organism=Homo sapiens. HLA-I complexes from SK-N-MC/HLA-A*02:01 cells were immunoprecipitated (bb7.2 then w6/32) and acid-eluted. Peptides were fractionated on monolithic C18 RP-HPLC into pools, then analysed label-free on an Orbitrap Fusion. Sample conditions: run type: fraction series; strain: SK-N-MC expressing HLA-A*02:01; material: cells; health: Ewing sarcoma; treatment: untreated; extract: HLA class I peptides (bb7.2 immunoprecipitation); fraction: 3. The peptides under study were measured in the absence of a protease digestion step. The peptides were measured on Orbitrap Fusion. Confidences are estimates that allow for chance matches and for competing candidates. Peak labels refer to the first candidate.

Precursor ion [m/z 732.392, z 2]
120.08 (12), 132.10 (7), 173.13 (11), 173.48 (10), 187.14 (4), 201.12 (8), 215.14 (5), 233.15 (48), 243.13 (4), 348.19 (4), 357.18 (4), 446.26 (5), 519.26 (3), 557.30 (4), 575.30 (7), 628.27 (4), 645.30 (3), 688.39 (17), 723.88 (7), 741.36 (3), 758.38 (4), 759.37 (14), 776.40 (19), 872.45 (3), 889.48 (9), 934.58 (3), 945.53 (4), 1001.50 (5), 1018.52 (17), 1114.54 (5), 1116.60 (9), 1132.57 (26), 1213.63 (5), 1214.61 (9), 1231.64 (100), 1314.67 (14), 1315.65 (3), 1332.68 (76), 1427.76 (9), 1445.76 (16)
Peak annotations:
| m/z | ion |
|---|---|
| 132.10 | y1 +L |
| 233.15 | y2 +T |
| 446.26 | y4 +NV |
| 575.30 | y5 +E |
| 688.39 | y6 +L |
| 945.53 | y9 +SGI |
| 1116.60 | y11 +GN |
| 201.12 | b2 +SL |
| 348.19 | b3 +F |
| 519.26 | b5 +GN |
| 776.40 | b8 +SGI |
| 889.48 | b9 +L |
| 1018.52 | b10 +E |
| 1132.57 | b11 +N |
| 1231.64 | b12 +V |
| 1332.68 | b13 +T |
| 215.14 | y2-H2O |
| 557.30 | y5-H2O |
| 645.30 | b7-H2O |
| 758.38 | b8-H2O |
| 759.37 | b8-NH3 |
| 872.45 | b9-NH3 |
| 1001.50 | b10-NH3 |
| 1213.63 | b12-H2O |
| 1214.61 | b12-NH3 |
| 1314.67 | b13-H2O |
| 1315.65 | b13-NH3 |
| 173.13 | a2 |
| 723.88 | precursor-NH3++ |
| 243.13 | internal-LE |
| 357.18 | internal-LEN |
| 120.08 | immonium F |
Top hit: SLFGNSGILENVTL 99%
Molecular formula: C65H106N16O22
Bonds covered: 9 of 13
Protein: Centrosomal protein of 192 kDa (CEP192, Q8TEP8)
Residues: 19-32
Protein's organism: Homo sapiens
Observed mass: 1462.769 Da